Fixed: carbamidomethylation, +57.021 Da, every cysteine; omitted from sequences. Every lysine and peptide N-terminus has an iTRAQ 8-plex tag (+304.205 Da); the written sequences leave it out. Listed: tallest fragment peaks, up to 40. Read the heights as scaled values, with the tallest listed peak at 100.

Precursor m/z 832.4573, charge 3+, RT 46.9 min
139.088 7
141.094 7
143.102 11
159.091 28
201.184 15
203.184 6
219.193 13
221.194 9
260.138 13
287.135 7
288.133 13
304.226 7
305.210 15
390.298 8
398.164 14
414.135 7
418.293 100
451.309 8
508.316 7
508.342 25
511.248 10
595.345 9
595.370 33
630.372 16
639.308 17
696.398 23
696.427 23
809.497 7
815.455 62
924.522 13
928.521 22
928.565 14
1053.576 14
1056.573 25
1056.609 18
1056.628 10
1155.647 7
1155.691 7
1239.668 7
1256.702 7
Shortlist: {"LPDGQLQVTWEDLTSGK": "99%"}
Elemental formula: C97[13C]14H179N27[15N]2O35 | Monoisotopic mass: 2494.3529 Da | Mass error: -1.1 ppm | Matched intensity: 72% | Backbone bonds with an ion: 14 of 16 | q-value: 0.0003 | Observed mass: 2494.350 Da
Annotated peaks:
| m/z | ion |
|---|---|
| 159.091 | Imm-W |
| 260.138 | int. TW-CO |
| 288.133 | int. TW |
| 305.210 | whole tag |
| 390.298 | a1 |
| 398.164 | int. PDGQ |
| 418.293 | b1 |
| 451.309 | y1 |
| 508.342 | y2 |
| 511.248 | int. PDGQL |
| 595.370 | y3 |
| 630.372 | b3 |
| 639.308 | int. PDGQLQ |
| 696.427 | y4 |
| 809.497 | y5 |
| 815.455 | b5 |
| 924.522 | y6 |
| 928.521 | b6 |
| 1053.576 | y7 |
| 1056.609 | b7 |
| 1155.647 | b8 |
| 1239.668 | y8 |
| 1256.702 | b9 |

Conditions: The sample analysed here came from Felis catus. Conditions of this sample: time: 7 days post-infection. The enzyme used for digestion was trypsin. Instrument: TripleTOF 5600.